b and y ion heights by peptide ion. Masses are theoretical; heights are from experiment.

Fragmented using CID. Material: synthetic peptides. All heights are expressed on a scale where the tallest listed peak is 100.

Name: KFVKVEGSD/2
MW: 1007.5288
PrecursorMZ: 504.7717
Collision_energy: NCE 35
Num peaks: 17
221.077 5 y2
276.171 4 b2
278.098 5 y3
366.226 3 b6²⁺
367.190 2 y7²⁺
375.239 11 b3
394.737 3 b7²⁺
407.141 8 y4
438.253 40 b8²⁺
440.724 8 y8²⁺
602.402 8 b5
634.304 14 y6
731.445 10 b6
733.373 41 y7
788.466 4 b7
875.499 6 b8
880.441 100 y8

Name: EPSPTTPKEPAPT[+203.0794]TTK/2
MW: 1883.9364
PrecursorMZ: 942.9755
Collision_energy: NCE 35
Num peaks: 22
349.208 3 y3
613.283 6 b6
636.838 2 y10²⁺
710.336 2 b7
750.388 11 y5
768.875 2 b13²⁺
786.412 17 y13²⁺
819.399 4 b14²⁺
821.425 5 y6
829.928 26 y14²⁺
838.430 2 b8
869.923 7 b15²⁺
878.454 100 y15²⁺
918.478 18 y7
967.473 5 b9
1047.521 6 y8
1135.563 9 b11
1232.616 1 b12
1272.668 26 y10
1373.716 3 y11
1474.764 1 y12
1536.743 3 b13

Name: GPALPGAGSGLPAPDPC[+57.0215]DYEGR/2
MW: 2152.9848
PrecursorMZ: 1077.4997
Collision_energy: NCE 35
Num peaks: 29
339.203 1 b4
524.246 7 y4
564.314 3 b7
621.336 1 b8
639.273 2 y5
708.367 4 b9
765.389 4 b10
878.473 37 b11
896.357 81 y7
908.402 72 y18²⁺
964.944 17 y19²⁺
975.526 2 b12
1011.384 3 y8
1046.563 21 b13
1048.989 2 y21²⁺
1108.436 27 y9
1179.474 4 y10
1258.643 42 b15
1276.526 100 y11
1389.610 5 y12
1446.632 9 y13
1515.726 2 b17
1533.664 5 y14
1590.685 11 y15
1630.753 6 b18
1661.722 2 y16
1718.744 3 y17
1815.797 33 y18
1922.859 2 b20

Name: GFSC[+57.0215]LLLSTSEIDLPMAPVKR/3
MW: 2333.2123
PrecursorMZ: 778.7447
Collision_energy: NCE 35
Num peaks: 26
292.129 2 b3
399.736 9 y7²⁺
452.160 1 b4
456.278 6 y8²⁺
499.335 4 y4
513.792 3 y9²⁺
565.244 8 b5
570.372 7 y5
634.855 7 y11²⁺
678.328 39 b6
701.413 4 y6
728.895 20 y13²⁺
772.411 12 y14²⁺
791.412 13 b7
798.465 14 y7
828.953 100 y15²⁺
878.444 7 b8
885.495 88 y16²⁺
911.549 11 y8
942.037 40 y17²⁺
979.492 3 b9
1022.052 27 y18²⁺
1026.576 5 y9
1065.568 48 y19²⁺
1066.524 17 b10
1080.558 2 b20²⁺

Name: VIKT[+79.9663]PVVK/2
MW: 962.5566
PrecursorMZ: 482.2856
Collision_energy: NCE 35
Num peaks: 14
147.113 2 y1
213.160 17 b2
246.181 7 y2
341.255 3 b3
376.209 34 y6²⁺
409.233 1 b7²⁺
432.751 90 y7²⁺
442.302 31 y4
522.269 6 b4
623.316 8 y5
718.390 4 b6
751.411 100 y6
817.458 4 b7
864.495 3 y7